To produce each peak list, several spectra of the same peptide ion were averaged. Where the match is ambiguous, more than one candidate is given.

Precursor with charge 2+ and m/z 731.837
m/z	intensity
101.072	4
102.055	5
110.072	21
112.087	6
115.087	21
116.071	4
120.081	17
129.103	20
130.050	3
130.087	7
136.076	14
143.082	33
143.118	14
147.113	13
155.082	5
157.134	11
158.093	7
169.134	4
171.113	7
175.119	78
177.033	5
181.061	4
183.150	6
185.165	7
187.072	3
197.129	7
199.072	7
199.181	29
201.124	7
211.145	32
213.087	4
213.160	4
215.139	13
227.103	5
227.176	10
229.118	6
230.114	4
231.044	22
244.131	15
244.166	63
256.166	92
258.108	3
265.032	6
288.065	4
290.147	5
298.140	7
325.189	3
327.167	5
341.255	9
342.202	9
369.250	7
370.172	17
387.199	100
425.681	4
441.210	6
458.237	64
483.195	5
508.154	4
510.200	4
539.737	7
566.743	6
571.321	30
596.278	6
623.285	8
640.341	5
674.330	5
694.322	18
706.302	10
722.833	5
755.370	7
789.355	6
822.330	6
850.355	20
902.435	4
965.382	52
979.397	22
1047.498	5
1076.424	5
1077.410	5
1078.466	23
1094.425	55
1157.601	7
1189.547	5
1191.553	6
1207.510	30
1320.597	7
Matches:
#1 AALIDC(+305.07)LAPDR (99%)
Modified residues: glutathionylation on C6; Molecular formula: C59H99N17O22S2; Share of listed intensity explained: 53%; Bond coverage: 9 of 10; Protein match: Outer membrane protein A (ompA, P0A910); Residues: 318-328
Ion assignments:
m/z 387.199: y3
m/z 256.166: b3
m/z 175.119: y1
m/z 458.237: y4
m/z 1094.425: y7
m/z 143.082: b2
m/z 1207.510: y8
m/z 571.321: y5
m/z 199.181: internal LI-CO
m/z 979.397: y6
m/z 115.087: a2
m/z 370.172: y3-NH3
m/z 227.176: internal LI
m/z 342.202: internal LID
m/z 341.255: a4
m/z 201.124: internal ID-CO
m/z 1320.597: y9
m/z 158.093: y1-NH3
m/z 369.250: b4
m/z 441.210: y4-NH3
m/z 229.118: internal ID
m/z 112.087: imm. R-NH3
m/z 1076.424: y7-H2O
m/z 722.833: precursor-H2O(2+)
m/z 290.147: y2
m/z 1077.410: y7-H2O iso1
m/z 213.087: internal PD

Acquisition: The material is from Escherichia coli. Peptides were fragmented with HCD.